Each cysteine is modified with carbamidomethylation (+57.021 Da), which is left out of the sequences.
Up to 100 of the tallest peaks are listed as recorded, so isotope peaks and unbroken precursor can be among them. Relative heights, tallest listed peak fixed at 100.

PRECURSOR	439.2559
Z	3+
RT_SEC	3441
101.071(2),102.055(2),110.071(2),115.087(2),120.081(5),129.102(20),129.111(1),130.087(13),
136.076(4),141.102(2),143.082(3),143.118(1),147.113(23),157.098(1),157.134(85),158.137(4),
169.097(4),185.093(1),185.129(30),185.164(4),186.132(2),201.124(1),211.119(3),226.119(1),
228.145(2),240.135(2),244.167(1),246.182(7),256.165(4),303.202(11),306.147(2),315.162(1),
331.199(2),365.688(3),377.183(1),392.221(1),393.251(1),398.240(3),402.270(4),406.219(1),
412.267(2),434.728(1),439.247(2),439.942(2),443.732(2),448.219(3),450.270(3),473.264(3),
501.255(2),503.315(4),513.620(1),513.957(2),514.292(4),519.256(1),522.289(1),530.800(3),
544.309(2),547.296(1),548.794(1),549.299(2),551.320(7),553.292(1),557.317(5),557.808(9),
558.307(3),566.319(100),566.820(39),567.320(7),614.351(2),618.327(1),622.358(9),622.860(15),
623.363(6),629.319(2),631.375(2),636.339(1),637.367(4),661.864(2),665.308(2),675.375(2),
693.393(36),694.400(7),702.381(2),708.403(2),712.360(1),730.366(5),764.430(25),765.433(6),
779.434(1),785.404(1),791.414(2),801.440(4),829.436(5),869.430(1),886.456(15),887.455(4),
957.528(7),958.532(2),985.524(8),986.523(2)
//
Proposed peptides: {"AIARICQTVGVK": "99%"}
Elemental formula: C56H102N18O16S; Calculated mass: 1314.7442 Da; Backbone bonds with an ion: 11 of 11; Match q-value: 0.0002; Neutral mass: 1314.746 Da
Fragment matches:
101.071,immonium Q
129.102,y1-H2O
130.087,y1-NH3
147.113,y1
157.098,internal-VG
157.134,a2
158.137,a2 13C
185.129,b2
186.132,b2 13C
201.124,internal-TV
228.145,internal-AR
246.182,y2
256.165,b3
303.202,y3
402.270,y4
412.267,b4
503.315,y5
522.289,y9-NH3 2+
530.800,y9 2+
557.317,y10-H2O 2+
557.808,y10-NH3 2+
558.307,y10-NH3 2+ 13C
566.319,y10 2+
566.820,y10 2+ 13C
567.320,y10 2+ 13C2
614.351,y6-NH3
622.860,y11 2+
623.363,y11 2+ 13C
631.375,y6
791.414,y7

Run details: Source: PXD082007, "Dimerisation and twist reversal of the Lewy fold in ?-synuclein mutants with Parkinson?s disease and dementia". Organism(s): Homo sapiens. The sample: material: brain; extract: sarkosyl-insoluble fraction; method: label-free LC-MS/MS, Q Exactive Plus. For digestion, trypsin was used. Fragmented by HCD.